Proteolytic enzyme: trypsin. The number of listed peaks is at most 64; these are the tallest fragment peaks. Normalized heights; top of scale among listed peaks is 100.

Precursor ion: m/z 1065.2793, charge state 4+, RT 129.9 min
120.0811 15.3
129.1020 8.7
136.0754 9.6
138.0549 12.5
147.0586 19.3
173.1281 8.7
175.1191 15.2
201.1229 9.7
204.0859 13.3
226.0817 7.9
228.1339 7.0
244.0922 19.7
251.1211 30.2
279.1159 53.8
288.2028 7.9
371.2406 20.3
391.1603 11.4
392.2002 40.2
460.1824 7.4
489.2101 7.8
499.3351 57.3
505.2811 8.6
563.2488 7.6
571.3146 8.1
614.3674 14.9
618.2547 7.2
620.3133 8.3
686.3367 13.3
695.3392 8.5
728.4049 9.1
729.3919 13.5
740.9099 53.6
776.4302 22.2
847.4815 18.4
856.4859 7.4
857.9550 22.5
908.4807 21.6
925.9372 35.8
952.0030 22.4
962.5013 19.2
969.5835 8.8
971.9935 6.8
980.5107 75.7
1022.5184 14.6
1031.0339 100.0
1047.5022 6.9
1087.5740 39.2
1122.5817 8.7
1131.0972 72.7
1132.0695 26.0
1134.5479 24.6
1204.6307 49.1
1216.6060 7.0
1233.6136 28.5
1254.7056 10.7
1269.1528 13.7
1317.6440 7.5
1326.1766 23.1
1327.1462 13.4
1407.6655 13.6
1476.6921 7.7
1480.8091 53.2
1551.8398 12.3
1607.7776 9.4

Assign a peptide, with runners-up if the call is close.
MFIIDKVDGDVC[Propionamide]SLNEFSITGSTYAPEGEVLKNDKPVR
Reliability: good, 90%

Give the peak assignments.
| m/z | ion |
|---|---|
| 175.1191 | y1 |
| 371.2406 | y3 |
| 499.3351 | y4 |
| 614.3674 | y5 |
| 728.4049 | y6 |
| 969.5835 | y8 |
| 1254.7056 | y11 |
| 1480.8091 | y13 |
| 740.9099 | y13++ |
| 1551.8398 | y14 |
| 776.4302 | y14++ |
| 857.9550 | y15++ |
| 908.4807 | y16++ |
| 952.0030 | y17++ |
| 980.5107 | y18++ |
| 1031.0339 | y19++ |
| 1087.5740 | y20++ |
| 1131.0972 | y21++ |
| 1204.6307 | y22++ |
| 1269.1528 | y23++ |
| 1326.1766 | y24++ |
| 279.1159 | b2 |
| 392.2002 | b3 |
| 505.2811 | b4 |
| 620.3133 | b5 |
| 847.4815 | b7 |
| 962.5013 | b8 |
| 1134.5479 | b10 |
| 1233.6136 | b11 |
| 1407.6655 | b12 |
| 1607.7776 | b14 |
| 925.9372 | b16++ |
| 971.9935 | y18-NH3++ |
| 1022.5184 | y19-NH3++ |
| 1122.5817 | y21-NH3++ |
| 1317.6440 | y24-NH3++ |
| 1216.6060 | b11-NH3 |
| 695.3392 | b12-H2O++ |
| 1476.6921 | b13-H2O |
| 251.1211 | a2 |
| 173.1281 | internal SL-CO |
| 201.1229 | internal SL |
| 226.0817 | internal NE-H2O |
| 228.1339 | internal LN |
| 244.0922 | internal NE |
| 391.1603 | internal NEF |
| 489.2101 | internal C[Propionamide]SLN |
| 120.0811 | imm(F) |
| 136.0754 | imm(Y) |

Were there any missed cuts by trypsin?
After K6 and K32; 2 in total.

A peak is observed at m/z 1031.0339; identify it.
Peak m/z 1031.0339 -> y19++: the last 19 residues (TGSTYAPEGEVLKNDKPVR), charge 2+.

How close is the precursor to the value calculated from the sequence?
-2.2 ppm, based on a calculated m/z of 1065.2816.

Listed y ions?
y1, y3, y4, y5, y6, y8, y11, y13, y14, y15, y16, y17, y18, y19, y20, y21, y22, y23 and y24.